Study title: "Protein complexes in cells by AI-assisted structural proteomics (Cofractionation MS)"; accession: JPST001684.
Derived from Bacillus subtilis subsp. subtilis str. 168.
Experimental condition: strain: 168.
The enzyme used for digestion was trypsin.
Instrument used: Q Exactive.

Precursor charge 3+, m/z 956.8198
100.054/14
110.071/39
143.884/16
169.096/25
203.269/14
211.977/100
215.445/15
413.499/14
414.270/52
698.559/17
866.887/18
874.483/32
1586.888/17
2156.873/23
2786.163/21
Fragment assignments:
immonium H	110.071
b2	169.096
y4	414.270
y8	874.483
Candidate: APYGGGVHGALYHSQSVEAIFANQPGLK (0.60)
Observed mass: 2867.438 Da